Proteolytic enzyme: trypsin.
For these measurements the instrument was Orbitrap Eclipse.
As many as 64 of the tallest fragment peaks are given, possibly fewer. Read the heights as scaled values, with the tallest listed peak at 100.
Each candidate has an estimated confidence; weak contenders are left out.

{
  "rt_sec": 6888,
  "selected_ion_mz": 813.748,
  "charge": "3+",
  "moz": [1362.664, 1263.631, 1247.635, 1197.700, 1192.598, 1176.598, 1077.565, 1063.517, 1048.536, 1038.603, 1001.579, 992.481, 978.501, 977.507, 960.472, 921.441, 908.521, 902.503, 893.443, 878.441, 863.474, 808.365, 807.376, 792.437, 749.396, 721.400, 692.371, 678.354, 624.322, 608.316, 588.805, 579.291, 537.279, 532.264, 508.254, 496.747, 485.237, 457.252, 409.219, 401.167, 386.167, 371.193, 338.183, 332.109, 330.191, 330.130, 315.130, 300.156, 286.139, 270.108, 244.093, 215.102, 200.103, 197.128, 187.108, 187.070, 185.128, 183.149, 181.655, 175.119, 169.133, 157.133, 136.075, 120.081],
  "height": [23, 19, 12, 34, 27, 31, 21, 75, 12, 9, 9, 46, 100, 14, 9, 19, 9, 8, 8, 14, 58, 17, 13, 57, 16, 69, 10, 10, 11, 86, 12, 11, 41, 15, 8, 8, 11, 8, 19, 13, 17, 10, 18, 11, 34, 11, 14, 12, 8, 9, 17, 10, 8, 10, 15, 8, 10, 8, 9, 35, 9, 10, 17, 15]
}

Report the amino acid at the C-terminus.
Arginine, i.e. R.

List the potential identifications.
GDAAAVADHLAALADVDAALAQAYR
Match probability: 0.99

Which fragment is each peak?
136.075 = Y immonium | 157.133 = internal LA-CO | 175.119 = y(1) | 185.128 = internal LA | 187.070 = internal DA | 187.108 = internal DV-CO | 200.103 = internal AQ | 215.102 = internal DV | 244.093 = b(3) | 286.139 = internal VAD | 300.156 = internal LAD | 315.130 = b(4) | 330.130 = internal DVD | 338.183 = y(2) | 371.193 = internal ALAD | 386.167 = b(5) | 401.167 = internal ADVD | 409.219 = y(3) | 485.237 = b(6) | 496.747 = b(11) 2+ | 532.264 = b(12) 2+ | 537.279 = y(4) | 588.805 = b(13) 2+ | 608.316 = y(5) | 624.322 = b(14) 2+ | 721.400 = y(6) | 792.437 = y(7) | 808.365 = b(9) | 863.474 = y(8) | 893.443 = a(10) | 921.441 = b(10) | 978.501 = y(9) | 992.481 = b(11) | 1063.517 = b(12) | 1077.565 = y(10) | 1176.598 = b(13) | 1192.598 = y(11) | 1247.635 = b(14) | 1263.631 = y(12) | 1362.664 = b(15)